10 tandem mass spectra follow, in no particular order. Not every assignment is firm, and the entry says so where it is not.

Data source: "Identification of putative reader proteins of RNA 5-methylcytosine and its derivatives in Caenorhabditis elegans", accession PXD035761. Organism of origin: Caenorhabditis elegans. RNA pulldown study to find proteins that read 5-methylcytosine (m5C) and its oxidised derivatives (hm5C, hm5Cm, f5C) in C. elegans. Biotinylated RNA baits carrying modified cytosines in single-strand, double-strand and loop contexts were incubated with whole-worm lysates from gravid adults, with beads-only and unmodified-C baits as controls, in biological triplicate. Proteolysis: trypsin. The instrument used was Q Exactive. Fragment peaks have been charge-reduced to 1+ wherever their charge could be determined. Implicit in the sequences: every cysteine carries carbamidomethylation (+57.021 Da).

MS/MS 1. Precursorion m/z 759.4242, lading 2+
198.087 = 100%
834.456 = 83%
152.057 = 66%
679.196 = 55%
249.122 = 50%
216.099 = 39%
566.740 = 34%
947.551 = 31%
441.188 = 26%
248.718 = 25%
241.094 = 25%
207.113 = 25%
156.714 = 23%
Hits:
1. GSALELLTLDTVTGK - possible
Neutral mass: 1516.834 Da
Fragment annotation: y8 at 834.456 | y9 at 947.551 | b3 at 216.099 | b3-H2O at 198.087

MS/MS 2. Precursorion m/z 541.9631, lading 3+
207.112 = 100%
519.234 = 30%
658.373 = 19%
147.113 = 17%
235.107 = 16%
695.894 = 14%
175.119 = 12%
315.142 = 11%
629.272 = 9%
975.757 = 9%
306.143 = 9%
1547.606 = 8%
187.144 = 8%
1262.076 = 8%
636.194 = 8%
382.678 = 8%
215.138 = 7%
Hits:
1. SFASFANLKPDVTVK - probable
Modifications: none
Error: +0.4 ppm
Cleavages seen: 4 of 14
Species: Caenorhabditis elegans
Neutral mass: 1622.867 Da
Fragment annotation: y1 at 147.113 | y6 at 658.373 | b2 at 235.107 | b3 at 306.143 | y4-NH3++ at 215.138 | a2 at 207.112

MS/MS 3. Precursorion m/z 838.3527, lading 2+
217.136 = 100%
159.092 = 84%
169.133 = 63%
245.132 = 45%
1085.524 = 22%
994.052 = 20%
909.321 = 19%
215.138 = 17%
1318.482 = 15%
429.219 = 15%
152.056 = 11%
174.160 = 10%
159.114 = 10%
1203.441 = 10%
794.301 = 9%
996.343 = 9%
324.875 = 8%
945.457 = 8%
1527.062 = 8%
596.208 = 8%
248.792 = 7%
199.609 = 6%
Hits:
1. LMLDFFDNCDEEK - probable
Modifications: only the fixed ones
Error: +0.2 ppm
Cleavages seen: 5 of 12
Species: Caenorhabditis elegans
Neutral mass: 1674.691 Da
Fragment annotation: y6 at 794.301 | y7 at 909.321 | y9 at 1203.441 | y10 at 1318.482 | b2 at 245.132 | a2 at 217.136

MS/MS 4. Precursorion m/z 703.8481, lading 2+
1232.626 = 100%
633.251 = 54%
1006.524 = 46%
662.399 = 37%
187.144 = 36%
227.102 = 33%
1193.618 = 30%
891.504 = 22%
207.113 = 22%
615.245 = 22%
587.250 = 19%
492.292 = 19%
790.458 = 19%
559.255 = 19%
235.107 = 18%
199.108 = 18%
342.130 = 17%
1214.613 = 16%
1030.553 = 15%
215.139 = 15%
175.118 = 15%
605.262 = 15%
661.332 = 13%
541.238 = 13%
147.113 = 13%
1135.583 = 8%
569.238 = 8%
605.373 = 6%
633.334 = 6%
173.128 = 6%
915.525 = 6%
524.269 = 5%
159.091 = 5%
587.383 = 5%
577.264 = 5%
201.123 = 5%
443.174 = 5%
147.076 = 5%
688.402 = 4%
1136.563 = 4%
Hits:
1. SSPEDTQGLGFLR - confident
Modifications: none
Error: -1.5 ppm
Cleavages seen: 9 of 12
Species: Caenorhabditis elegans
Neutral mass: 1405.682 Da
Fragment annotation: y1 at 175.118 | y4 at 492.292 | y5 at 605.373 | y6 at 662.399 | y7 at 790.458 | y8 at 891.504 | y9 at 1006.524 | y10 at 1135.583 | y11 at 1232.626 | y11-H2O at 1214.613 | a2 at 147.076 | internal PE-CO at 199.108 | internal PE at 227.102 | internal PED at 342.130 | internal PEDT at 443.174

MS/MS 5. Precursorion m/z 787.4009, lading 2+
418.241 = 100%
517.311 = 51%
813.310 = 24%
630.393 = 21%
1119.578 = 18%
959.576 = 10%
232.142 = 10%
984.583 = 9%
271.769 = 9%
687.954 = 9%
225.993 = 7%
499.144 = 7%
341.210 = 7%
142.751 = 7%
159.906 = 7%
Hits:
1. (pyro)-QTLECDTLLVSVGR - probable
Modifications: cyclisation to pyroglutamate on the N-terminus
Error: +3.5 ppm
Cleavages seen: 5 of 13
Species: Caenorhabditis elegans
Neutral mass: 1572.787 Da
Fragment annotation: y2 at 232.142 | y4 at 418.241 | y5 at 517.311 | y6 at 630.393 | y10 at 1119.578 | b7-H2O at 813.310

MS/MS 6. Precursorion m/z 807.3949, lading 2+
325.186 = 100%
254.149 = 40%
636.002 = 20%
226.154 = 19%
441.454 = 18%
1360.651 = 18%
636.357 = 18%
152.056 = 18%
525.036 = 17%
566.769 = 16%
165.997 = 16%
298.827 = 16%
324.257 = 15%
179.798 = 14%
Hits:
1. GVPCWIWSFLTTF - possible
Neutral mass: 1612.775 Da
Fragment annotation: y10 at 1360.651 | b3 at 254.149 | a3 at 226.154

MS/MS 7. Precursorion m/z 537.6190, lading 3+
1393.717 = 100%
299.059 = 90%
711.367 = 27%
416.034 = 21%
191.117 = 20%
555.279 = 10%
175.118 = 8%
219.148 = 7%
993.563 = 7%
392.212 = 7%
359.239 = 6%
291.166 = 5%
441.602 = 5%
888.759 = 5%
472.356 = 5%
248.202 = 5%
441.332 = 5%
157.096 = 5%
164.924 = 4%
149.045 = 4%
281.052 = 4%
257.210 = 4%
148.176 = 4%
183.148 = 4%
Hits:
1. FVEQVSPIGVYTSGK - probable
Modifications: none
Error: -0.0 ppm
Cleavages seen: 4 of 14
Species: Caenorhabditis elegans
Neutral mass: 1609.835 Da
Fragment annotation: y3 at 291.166 | y4 at 392.212 | y5 at 555.279 | y7 at 711.367 | a2 at 219.148

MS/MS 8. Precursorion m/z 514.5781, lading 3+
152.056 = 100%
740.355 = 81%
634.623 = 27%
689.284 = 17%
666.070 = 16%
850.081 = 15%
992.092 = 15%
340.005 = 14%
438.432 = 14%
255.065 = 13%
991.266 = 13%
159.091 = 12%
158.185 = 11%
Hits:
1. SRPGCMITDTTFR - possible
Neutral mass: 1540.712 Da
Fragment annotation: y6 at 740.355 | b6 at 689.284

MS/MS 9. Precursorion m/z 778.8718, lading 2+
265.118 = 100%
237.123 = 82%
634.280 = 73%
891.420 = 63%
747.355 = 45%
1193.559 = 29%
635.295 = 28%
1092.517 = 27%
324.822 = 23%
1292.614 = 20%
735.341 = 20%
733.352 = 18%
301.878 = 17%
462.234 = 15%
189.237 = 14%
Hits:
1. TYVTGQDVSTQMAR - possible
Neutral mass: 1555.729 Da
Fragment annotation: y10 at 1092.517 | y11 at 1193.559 | y12 at 1292.614 | b2 at 265.118 | a2 at 237.123

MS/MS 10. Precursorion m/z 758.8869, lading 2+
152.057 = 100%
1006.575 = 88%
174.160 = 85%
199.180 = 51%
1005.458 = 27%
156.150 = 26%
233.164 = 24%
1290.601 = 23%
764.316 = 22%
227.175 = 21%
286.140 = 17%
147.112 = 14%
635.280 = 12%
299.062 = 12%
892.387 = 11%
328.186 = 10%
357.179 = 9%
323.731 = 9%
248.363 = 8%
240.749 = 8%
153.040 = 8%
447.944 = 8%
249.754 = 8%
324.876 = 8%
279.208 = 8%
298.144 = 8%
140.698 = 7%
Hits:
1. LIADVLQECVNDK - confident
Modifications: only the fixed ones
Error: -0.7 ppm
Cleavages seen: 6 of 12
Species: Caenorhabditis elegans
Neutral mass: 1515.759 Da
Fragment annotation: y1 at 147.112 | y5 at 635.280 | y6 at 764.316 | y7 at 892.387 | y8 at 1005.458 | y11 at 1290.601 | b2 at 227.175 | a2 at 199.180 | internal ADV at 286.140 | internal DVL at 328.186